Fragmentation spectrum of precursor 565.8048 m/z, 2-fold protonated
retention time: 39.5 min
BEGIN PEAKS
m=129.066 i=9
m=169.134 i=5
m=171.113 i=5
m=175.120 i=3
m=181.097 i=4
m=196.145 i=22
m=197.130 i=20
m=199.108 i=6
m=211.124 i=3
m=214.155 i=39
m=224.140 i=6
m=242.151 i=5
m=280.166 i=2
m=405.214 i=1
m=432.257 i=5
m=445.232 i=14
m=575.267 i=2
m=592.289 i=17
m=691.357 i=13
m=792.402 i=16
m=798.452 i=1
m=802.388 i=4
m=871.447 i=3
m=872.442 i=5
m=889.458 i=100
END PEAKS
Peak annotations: 175.120 y1, 432.257 y4, 592.289 y5, 691.357 y6, 792.402 y7, 889.458 y8, 445.232 y8²⁺, 242.151 b2, 575.267 y5-NH3, 871.447 y8-H2O, 224.140 b2-H2O, 214.155 a2, 171.113 internal PT-CO, 181.097 internal PT-H2O, 199.108 internal PT
Peptide: QIPTVC(cam)GSLR [0.99]
Mods: carbamidomethylation on C6
Elemental formula: C47H83N15O15S
Theoretical neutral mass: 1129.5914 Da
Matched intensity: 77%
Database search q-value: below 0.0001
Protein: Glutamine synthetase (glnA, Q57DC5)
Species: Brucella abortus
Measured neutral mass: 1129.595 Da
Order not fixed by the main ion series: Q1-I2, G7-L9

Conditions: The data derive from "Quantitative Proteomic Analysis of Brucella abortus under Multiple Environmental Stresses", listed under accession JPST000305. The sample comes from Brucella abortus. Recorded for this sample: strain: 104-M; material: cells. Digestion of the proteins employed trypsin. The spectra were recorded on Q Exactive.